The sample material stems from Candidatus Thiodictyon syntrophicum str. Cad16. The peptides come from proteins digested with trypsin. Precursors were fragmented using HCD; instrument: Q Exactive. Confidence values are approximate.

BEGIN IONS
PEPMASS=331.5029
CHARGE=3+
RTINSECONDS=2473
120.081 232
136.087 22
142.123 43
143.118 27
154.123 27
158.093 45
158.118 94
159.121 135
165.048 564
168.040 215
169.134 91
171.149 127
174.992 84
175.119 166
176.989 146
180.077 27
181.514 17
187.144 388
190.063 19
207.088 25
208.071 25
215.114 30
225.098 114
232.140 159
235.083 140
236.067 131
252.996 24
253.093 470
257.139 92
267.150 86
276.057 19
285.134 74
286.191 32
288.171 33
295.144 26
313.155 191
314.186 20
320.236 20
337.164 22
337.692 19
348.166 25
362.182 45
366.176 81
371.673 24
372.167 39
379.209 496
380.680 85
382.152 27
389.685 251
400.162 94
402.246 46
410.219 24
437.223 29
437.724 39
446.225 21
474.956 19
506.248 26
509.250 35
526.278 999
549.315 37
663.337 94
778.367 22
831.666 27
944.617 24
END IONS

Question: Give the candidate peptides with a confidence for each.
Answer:
#1 TLDHFFGR, almost certain, 99%

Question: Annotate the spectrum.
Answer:
y4	526.278
y3	379.209
int DH	253.093
a2	187.144
y6^2	389.685
F immonium	120.081
y1	175.119
y2	232.140
int DH-CO	225.098
int DHF	400.162
y5	663.337
int HF-CO	257.139
int FF-CO	267.150
y6-H2O^2	380.680
int LDH	366.176
int HF	285.134
y1-NH3	158.093
y3-NH3	362.182
y4-NH3	509.250
y2-NH3	215.114
y7-H2O^2	437.223
int FF	295.144
y6	778.367
y7^2	446.225

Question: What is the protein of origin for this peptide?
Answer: Small ribosomal subunit protein uS9 (rpsI, A0A2K8UF04), residues 33 to 40.